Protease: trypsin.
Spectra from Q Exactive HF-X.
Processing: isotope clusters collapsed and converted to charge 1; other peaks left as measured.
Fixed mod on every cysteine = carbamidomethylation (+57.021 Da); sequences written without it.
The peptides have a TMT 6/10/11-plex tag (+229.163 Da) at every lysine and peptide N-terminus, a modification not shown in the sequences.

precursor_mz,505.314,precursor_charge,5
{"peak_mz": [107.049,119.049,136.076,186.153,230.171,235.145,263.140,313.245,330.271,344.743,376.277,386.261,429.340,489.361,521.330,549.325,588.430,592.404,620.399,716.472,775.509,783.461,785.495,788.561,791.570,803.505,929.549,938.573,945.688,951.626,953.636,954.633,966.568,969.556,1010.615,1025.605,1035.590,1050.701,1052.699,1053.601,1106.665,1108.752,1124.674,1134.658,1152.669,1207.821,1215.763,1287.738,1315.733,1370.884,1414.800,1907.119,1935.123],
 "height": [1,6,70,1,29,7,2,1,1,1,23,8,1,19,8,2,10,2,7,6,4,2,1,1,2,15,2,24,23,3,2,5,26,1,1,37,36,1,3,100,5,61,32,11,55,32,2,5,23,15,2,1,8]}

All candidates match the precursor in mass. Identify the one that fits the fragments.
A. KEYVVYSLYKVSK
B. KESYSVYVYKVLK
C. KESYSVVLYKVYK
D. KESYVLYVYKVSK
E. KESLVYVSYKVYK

The answer is KESYSVYVYKVLK, option B. A count of matched b and y ions gives 2 for A, 15 for B, 7 for C, 4 for D and 3 for E.

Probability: 99%
Identified fragments:
mz,ion
136.08,Y immonium
230.17,tag ion
235.15,int(VY-CO)
263.14,int(VY)
376.28,y1
489.36,y2
521.33,int(YK)
588.43,y3
620.40,int(VYK)
716.47,b2
775.51,a3
783.46,int(YVYK)
785.50,b3-H2O
803.51,b3
938.57,a4
945.69,y4
966.57,b4
1025.61,a5
1035.59,b5-H2O
1053.60,b5
1108.75,y5
1124.67,a6
1134.66,b6-H2O
1152.67,b6
1207.82,y6
1287.74,a7
1315.73,b7
1370.88,y7
1414.80,b8
1907.12,a10
1935.12,b10